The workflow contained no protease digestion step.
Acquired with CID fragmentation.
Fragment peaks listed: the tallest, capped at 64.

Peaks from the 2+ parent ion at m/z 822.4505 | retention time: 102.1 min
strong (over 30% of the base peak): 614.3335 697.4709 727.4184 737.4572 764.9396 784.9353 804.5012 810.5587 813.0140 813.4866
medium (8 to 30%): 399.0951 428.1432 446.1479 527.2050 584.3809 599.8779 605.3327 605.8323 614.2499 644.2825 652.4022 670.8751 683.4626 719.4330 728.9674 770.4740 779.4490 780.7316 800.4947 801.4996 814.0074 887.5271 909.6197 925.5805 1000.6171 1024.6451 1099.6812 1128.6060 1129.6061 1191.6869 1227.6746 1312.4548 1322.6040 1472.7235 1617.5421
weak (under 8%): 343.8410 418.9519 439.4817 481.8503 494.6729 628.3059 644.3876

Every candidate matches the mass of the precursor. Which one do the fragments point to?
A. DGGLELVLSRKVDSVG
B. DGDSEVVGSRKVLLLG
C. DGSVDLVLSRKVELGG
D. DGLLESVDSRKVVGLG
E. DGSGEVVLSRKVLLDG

E
Counting the matched b and y ions gives 2 for A, 2 for B, 2 for C, 2 for D and 15 for E.

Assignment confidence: 99%
Ion assignments: 784.9353 b15++, 764.9396 y15++, 727.4184 b14++, 614.3335 b12++, 1099.6812 y10+, 887.5271 y8+, 1000.6171 y9+, 1227.6746 b12+, 599.8779 y11++, 670.8751 b13++, 644.2825 b7+, 527.2050 b6-H2O+, 605.8323 b12-NH3++, 605.3327 b12-H2O++, 1129.6061 b11+ iso1, 1128.6060 b11+, 800.4947 y7+, 428.1432 b5-H2O+, 446.1479 b5+, 644.3876 y6+